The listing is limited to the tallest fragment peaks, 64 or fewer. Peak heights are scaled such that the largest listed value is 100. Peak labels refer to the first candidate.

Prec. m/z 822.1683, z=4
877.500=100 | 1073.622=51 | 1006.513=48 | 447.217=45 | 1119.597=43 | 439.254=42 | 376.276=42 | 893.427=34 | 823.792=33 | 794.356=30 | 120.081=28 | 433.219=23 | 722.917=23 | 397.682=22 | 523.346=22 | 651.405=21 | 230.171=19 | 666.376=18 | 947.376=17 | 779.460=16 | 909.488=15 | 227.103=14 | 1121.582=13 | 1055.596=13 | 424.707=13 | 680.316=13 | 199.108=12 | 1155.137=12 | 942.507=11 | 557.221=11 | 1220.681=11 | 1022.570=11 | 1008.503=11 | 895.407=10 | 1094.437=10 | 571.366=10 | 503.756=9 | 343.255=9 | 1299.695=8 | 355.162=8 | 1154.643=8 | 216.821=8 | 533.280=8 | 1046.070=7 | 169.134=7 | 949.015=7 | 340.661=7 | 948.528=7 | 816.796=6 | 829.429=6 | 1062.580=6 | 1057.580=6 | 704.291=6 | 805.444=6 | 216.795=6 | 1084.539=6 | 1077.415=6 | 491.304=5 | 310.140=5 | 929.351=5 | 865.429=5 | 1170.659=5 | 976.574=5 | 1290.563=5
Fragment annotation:
* 120.08 = immonium F
* 199.11 = int PT
* 227.10 = int PE
* 230.17 = tag ion
* 355.16 = int PEQ
* 376.28 = y1+
* 439.25 = y5++
* 523.35 = y2+
* 533.28 = b3+
* 557.22 = int PTEGGD
* 651.41 = y3+
* 680.32 = b4+
* 794.36 = b5+
* 829.43 = b6-CH4SO+
* 865.43 = a6+
* 877.50 = y5+
* 893.43 = b6+
* 942.51 = b7-CH4SO+
* 976.57 = y6+
* 1006.51 = b7+
* 1055.60 = b8-CH4SO+
* 1073.62 = y7+
* 1119.60 = b8+
* 1220.68 = y8+
* 1299.70 = b10-H2O+
Best candidate: [TMT6plex]-SSEM[Oxidation]NVLIPTEGGDFNEFPVPEQFK[TMT6plex], 99%
Modifications: a TMT 6/10/11-plex tag on the N-terminus, oxidation on M4 and a TMT 6/10/11-plex tag on K25
Calculated mass: 3284.6317 Da
Precursor error: +3.8 ppm
Intensity explained: 58%
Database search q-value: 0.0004
From protein: Adenylyl cyclase-associated protein 1 (Cap1, Q08163)
Residues: 433-457
Protein's organism: Rattus norvegicus

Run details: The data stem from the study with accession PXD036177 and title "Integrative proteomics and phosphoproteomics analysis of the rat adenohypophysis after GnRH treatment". The sample under study is from Rattus norvegicus. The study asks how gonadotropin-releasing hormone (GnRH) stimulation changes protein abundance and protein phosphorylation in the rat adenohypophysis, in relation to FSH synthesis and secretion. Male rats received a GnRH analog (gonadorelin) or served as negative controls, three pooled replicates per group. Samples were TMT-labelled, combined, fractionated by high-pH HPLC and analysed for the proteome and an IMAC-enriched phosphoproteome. Proteins were cut into peptides with trypsin. These are HCD spectra acquired on Q Exactive HF.